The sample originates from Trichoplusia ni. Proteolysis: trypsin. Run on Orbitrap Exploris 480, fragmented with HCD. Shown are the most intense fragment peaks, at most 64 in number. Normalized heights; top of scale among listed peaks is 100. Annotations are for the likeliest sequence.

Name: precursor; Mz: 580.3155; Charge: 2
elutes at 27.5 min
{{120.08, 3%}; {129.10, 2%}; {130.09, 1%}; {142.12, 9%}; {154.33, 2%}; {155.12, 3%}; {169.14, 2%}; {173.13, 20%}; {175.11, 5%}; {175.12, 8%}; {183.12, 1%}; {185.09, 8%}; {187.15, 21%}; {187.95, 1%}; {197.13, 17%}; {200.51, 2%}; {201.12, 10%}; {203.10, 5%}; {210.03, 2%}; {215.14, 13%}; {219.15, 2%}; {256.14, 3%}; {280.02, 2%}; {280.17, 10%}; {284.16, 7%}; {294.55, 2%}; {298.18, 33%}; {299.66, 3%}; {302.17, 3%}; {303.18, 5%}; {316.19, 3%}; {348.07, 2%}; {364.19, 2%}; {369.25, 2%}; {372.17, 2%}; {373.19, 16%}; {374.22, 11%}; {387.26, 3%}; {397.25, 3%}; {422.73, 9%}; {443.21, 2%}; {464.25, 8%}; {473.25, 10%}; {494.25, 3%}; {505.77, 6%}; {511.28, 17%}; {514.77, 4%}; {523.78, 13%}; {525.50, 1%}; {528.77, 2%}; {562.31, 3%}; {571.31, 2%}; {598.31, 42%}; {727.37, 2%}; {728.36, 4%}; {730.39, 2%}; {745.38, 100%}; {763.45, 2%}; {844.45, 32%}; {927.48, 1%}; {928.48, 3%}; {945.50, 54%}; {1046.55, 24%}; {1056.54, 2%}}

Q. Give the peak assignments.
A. {"immonium F": 120.08, "int TV-CO": 173.13, "int TT-CO": 175.11, "y1": 175.12, "int TV-H2O": 183.12, "int TT-H2O": 185.09, "a2": 187.15, "b2-H2O": 197.13, "int TV": 201.12, "int TT": 203.10, "b2": 215.14, "int TTV-H2O": 284.16, "b3-H2O": 298.18, "y5++": 299.66, "int TTV": 302.17, "y2": 303.18, "b3": 316.19, "y6-H2O++": 364.19, "int FSH": 372.17, "y6++": 373.19, "y3": 374.22, "b4-H2O": 397.25, "y7++": 422.73, "int FSHA": 443.21, "y8-H2O++": 464.25, "y8++": 473.25, "y4-NH3": 494.25, "y4": 511.28, "y9-H2O++": 514.77, "y9++": 523.78, "p-H2O++": 571.31, "y5": 598.31, "y6-H2O": 727.37, "y6-NH3": 728.36, "y6": 745.38, "y7": 844.45, "y8-NH3": 928.48, "y8": 945.50, "y9": 1046.55}

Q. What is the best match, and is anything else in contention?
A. ITTVFSHAQR (0.99)

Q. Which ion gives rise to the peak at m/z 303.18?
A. m/z 303.18 represents y2, namely the last 2 residues (QR), charge 1+.

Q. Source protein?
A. 40S ribosomal protein S27 (LOC113499356, A0A7E5W4Q2), residues 43 to 52.